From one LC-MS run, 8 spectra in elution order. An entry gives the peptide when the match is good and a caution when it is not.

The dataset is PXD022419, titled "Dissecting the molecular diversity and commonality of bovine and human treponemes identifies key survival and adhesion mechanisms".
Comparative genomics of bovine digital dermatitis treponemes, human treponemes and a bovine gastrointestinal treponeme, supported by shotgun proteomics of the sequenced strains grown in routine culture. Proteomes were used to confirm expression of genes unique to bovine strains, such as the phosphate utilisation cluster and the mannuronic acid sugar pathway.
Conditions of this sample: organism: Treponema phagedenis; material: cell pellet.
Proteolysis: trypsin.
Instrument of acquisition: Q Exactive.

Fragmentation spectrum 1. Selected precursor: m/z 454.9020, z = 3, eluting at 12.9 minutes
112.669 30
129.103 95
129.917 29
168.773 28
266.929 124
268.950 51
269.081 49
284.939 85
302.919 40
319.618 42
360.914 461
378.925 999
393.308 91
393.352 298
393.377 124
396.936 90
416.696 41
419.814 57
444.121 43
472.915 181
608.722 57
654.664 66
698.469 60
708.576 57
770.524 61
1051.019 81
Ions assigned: none
Proposed sequence: not identified

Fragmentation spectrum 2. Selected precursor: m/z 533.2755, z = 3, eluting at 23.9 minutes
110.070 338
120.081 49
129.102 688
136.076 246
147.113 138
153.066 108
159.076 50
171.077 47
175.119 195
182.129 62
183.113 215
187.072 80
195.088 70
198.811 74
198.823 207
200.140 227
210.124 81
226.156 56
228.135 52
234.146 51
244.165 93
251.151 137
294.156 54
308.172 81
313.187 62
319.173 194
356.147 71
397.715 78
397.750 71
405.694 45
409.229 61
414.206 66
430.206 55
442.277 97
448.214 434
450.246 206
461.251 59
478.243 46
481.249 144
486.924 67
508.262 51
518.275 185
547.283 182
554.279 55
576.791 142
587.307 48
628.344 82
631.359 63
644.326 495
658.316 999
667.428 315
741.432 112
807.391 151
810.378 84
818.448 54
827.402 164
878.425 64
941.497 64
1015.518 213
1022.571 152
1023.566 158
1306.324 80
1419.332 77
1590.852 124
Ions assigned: none
Proposed sequence: unidentified

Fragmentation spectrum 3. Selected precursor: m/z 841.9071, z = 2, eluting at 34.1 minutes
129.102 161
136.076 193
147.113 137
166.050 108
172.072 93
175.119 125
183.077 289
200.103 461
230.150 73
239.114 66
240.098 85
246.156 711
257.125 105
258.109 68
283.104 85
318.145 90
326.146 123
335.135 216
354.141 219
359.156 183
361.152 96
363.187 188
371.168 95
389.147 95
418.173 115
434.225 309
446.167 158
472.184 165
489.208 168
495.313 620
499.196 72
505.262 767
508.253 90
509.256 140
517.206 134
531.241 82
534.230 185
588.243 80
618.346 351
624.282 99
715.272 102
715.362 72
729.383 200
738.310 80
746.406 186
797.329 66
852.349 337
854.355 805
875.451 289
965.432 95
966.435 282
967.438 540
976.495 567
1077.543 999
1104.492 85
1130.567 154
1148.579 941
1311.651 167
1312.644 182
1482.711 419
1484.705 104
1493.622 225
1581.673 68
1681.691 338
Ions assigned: none
Proposed sequence: unidentified
Several fragments fit a peptide of similar m/z: AQGNYATTEQIAADTK (2+), giving 147.113: y1, 200.103: b2, 257.125: b3, 363.187: y3, 371.168: b4, 434.225: y4, 505.262: y5, 534.230: b5, 618.346: y6, 746.406: y7, 875.451: y8, 976.495: y9, 1077.543: y10, 1148.579: y11, 1311.651: y12, 1482.711: y14

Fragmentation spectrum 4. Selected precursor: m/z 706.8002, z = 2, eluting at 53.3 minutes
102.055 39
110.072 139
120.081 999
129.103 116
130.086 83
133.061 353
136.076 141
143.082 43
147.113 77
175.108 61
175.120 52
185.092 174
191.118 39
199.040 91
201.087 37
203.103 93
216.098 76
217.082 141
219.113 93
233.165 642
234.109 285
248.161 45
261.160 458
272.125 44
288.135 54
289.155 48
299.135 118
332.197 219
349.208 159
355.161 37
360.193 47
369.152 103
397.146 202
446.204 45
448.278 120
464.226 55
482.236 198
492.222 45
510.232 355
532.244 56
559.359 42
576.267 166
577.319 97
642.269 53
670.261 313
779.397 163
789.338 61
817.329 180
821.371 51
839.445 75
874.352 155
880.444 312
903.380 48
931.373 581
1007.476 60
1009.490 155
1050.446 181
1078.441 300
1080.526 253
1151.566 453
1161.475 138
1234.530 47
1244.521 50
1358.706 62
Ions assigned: none
Proposed sequence: unassigned
Several fragments fit a peptide of similar m/z: LFAAETAMEVTTK (2+), giving 147.113: y1, 248.161: y2, 261.160: b2, 332.197: b3, 349.208: y3, 448.278: y4, 577.319: y5, 779.397: y7, 880.444: y8, 1009.490: y9, 1080.526: y10, 1151.566: y11

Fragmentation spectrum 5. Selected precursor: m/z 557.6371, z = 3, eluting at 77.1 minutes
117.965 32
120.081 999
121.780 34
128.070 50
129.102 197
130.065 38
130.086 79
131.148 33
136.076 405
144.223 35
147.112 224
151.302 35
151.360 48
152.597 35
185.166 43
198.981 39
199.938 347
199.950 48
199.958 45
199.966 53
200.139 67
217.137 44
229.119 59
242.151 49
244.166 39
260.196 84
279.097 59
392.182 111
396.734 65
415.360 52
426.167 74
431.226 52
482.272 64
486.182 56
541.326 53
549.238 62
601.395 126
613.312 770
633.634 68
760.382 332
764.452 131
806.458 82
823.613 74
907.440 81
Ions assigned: 120.081: imm(F), 613.312: b5, 136.076: imm(Y), 760.382: b6, 147.112: y1, 129.102: y1-18, 764.452: y6, 601.395: y5, 392.182: YDL internal, 260.196: y2, 907.440: b7, 130.086: y1-17, 426.167: FYD internal, 482.272: IRPD internal, 279.097: YD internal, 229.119: DL internal, 217.137: a2
Proposed sequence: MIRPDFFYDLLIK, 95%

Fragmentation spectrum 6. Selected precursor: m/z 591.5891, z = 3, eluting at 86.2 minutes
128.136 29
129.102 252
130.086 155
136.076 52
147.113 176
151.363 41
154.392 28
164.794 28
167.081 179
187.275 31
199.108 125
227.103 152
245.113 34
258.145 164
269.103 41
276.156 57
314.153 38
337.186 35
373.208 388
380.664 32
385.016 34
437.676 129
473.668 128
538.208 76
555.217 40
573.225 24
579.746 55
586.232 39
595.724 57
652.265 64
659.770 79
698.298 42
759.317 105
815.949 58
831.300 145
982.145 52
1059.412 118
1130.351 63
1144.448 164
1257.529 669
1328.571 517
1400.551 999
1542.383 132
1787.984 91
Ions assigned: none
Proposed sequence: no peptide assigned

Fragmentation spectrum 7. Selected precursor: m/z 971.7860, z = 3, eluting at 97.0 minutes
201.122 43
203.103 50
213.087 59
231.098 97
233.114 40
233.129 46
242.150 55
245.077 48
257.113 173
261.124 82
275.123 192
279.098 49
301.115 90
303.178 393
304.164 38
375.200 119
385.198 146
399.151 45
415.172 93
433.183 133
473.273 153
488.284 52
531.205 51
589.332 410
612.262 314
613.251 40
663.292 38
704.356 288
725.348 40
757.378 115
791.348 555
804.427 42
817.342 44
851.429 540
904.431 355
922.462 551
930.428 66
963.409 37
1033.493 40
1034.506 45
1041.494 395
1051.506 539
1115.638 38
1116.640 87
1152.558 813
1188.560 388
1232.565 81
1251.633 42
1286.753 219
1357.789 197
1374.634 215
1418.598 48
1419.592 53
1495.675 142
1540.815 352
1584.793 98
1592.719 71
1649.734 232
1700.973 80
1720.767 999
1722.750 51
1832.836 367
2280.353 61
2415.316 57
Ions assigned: none
Proposed sequence: not identified

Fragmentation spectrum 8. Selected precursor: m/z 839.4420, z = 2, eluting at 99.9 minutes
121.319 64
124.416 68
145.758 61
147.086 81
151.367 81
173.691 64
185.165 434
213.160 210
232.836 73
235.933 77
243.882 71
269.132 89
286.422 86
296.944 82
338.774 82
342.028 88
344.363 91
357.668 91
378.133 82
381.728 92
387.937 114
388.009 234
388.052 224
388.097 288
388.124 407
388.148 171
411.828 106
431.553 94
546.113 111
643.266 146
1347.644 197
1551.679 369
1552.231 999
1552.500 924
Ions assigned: none
Proposed sequence: no peptide assigned